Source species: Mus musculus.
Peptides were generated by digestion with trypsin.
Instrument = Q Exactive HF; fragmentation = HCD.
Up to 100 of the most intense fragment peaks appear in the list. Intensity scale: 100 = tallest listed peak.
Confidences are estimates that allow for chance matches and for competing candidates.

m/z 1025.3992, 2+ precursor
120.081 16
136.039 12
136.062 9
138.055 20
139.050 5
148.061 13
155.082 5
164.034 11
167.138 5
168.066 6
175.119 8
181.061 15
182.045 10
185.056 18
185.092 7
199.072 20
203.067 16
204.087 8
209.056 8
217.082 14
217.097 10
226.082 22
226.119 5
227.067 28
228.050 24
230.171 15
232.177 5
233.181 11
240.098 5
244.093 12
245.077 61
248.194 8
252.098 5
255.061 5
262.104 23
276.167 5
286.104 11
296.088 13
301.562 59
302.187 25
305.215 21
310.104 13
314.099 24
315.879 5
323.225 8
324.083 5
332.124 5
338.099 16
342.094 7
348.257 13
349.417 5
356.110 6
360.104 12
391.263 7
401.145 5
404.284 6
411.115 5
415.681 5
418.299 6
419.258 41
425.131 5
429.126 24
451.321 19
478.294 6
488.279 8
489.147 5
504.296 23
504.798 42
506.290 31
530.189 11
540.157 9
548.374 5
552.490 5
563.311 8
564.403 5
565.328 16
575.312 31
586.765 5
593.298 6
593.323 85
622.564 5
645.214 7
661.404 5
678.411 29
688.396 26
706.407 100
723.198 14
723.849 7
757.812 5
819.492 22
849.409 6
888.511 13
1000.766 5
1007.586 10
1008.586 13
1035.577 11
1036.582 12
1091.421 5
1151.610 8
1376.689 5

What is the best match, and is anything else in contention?
(tmtpro)-NSSLLS(ph)FDS(ph)EDENE, probability 99%

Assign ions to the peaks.
148.06 = y1, 262.10 = y2, 419.26 = b1, 506.29 = b2, 593.32 = b3, 706.41 = b4, 819.49 = b5, 244.09 = y2-18, 245.08 = y2-17, 489.15 = y4-17, 488.28 = b2-18, 575.31 = b3-18, 688.40 = b4-18, 888.51 = b6-98, 1035.58 = b7-98, 391.26 = a1, 478.29 = a2, 565.33 = a3, 678.41 = a4, 120.08 = imm(F), 305.22 = tag ion, 1036.58 = b7-98 isotope

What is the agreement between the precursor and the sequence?
Compared with the calculated m/z (1025.3986), the error amounts to +0.6 ppm.

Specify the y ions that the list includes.
y1 and y2.